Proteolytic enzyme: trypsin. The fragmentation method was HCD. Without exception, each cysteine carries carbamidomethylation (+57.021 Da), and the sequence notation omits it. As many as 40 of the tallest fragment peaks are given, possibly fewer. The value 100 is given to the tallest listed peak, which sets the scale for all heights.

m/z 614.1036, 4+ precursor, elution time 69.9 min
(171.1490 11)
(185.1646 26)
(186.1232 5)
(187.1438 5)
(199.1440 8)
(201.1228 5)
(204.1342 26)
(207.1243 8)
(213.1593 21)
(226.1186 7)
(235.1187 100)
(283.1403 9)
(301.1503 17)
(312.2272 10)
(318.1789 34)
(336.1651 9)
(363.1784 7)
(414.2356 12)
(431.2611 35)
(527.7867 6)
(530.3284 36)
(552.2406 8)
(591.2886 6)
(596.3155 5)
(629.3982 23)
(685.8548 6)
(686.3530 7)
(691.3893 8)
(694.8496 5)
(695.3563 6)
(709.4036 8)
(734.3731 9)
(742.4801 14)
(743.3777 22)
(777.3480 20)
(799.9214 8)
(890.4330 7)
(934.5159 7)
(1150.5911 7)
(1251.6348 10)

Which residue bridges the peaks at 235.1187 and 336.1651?
The residue matching the gap of 101.0464 is threonine (T), residue mass 101.0477.

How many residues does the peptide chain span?
Residues: 22.

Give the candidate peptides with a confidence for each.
{"PHTIFLPQHIDADLILVVLNGK": "confident, 99%"}

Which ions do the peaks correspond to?
171.1490: internal VV-CO | 185.1646: internal LV-CO | 186.1232: y(2)-H2O | 199.1440: internal VV | 204.1342: y(2) | 207.1243: a(2) | 213.1593: internal LV | 226.1186: internal PQ | 235.1187: b(2) | 301.1503: y(3)-NH3 | 312.2272: internal LVV | 318.1789: y(3) | 336.1651: b(3) | 363.1784: internal PQH | 414.2356: y(4)-NH3 | 431.2611: y(4) | 530.3284: y(5) | 591.2886: internal PQHID | 596.3155: b(5) | 629.3982: y(6) | 685.8548: b(12)²⁺ | 686.3530: b(12)²⁺ isotope | 691.3893: b(6)-H2O | 709.4036: b(6) | 734.3731: b(13)-H2O²⁺ | 742.4801: y(7) | 743.3777: b(13)²⁺ | 799.9214: b(14)²⁺ | 934.5159: b(8)

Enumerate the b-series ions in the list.
b2, b3, b5, b6, b8, b12, b13 and b14.